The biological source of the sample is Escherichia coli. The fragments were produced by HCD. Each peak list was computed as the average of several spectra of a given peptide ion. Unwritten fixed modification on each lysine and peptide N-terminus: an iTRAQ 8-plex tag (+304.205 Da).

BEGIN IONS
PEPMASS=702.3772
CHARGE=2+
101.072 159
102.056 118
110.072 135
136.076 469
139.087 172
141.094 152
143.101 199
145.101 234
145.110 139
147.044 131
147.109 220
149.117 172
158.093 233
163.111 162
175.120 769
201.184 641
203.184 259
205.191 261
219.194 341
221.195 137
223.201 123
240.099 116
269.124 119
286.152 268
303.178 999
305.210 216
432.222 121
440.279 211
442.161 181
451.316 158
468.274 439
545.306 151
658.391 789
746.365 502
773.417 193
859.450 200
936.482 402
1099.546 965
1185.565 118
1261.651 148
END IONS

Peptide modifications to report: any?
The answer is no.

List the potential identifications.
YYDLLEQR (confident)

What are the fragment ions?
101.072 Imm-Q; 102.056 Imm-E; 136.076 Imm-Y; 158.093 y1-17; 175.120 y1; 286.152 y2-17; 303.178 y2; 305.210 whole tag; 432.222 y3; 440.279 a1; 468.274 b1; 545.306 y4; 658.391 y5; 746.365 b3; 773.417 y6; 859.450 b4; 936.482 y7

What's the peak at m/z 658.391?
m/z 658.391 represents y5, namely the last 5 residues (LLEQR), charge 1+.

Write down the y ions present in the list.
y1, y2, y3, y4, y5, y6 and y7.

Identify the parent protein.
2-oxoglutarate dehydrogenase E1 component (sucA, P0AFG3), residues 825 to 832.